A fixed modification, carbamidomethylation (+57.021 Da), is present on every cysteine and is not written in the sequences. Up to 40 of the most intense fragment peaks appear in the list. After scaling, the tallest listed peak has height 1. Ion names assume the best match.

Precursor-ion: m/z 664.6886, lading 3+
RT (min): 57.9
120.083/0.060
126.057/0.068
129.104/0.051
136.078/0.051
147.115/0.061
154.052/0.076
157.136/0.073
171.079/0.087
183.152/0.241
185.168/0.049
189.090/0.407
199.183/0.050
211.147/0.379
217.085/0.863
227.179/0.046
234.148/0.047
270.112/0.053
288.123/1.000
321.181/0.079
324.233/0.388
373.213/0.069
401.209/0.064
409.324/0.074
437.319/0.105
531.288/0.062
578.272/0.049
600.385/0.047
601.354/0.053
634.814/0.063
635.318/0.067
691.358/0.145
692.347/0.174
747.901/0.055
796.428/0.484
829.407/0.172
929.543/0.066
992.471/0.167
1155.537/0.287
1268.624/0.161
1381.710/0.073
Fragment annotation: y1-H2O 129.104, imm(Y) 136.078, y1 147.115, LP-CO internal 183.152, a2 189.090, LL-CO internal 199.183, LP internal 211.147, b2 217.085, LL internal 227.179, y2 234.148, b3-H2O 270.112, b3 288.123, y3 321.181, LPL internal 324.233, a4 373.213, b4 401.209, LPLL internal 437.319, y9^2 578.272, PLLIY internal 600.385, y10^2 634.814, y5 635.318, y11^2 691.358, y6 692.347, y12^2 747.901, y13^2 796.428, y7 829.407, y8 992.471, y9 1155.537, y10 1268.624, y11 1381.710
Top hit: SEALPLLIYYHGWQSSK
ID confidence: 99%
Alternatives: none
Mods: none | Elemental formula: C94H138N22O26 | Intensity explained: 90% | Cleavages seen: 14 of 16 | Neutral mass: 1991.044 Da | Order not fixed by the main ion series: S1-E2, W13-Q14

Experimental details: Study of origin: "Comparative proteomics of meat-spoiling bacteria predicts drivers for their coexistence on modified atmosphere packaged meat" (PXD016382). Experimental condition: material: bacterial cells; medium: meat simulation medium; time: exponential growth phase. Protein cleavage by trypsin. The peptide ions were fragmented by HCD; the mass spectrometer was Q Exactive HF-X.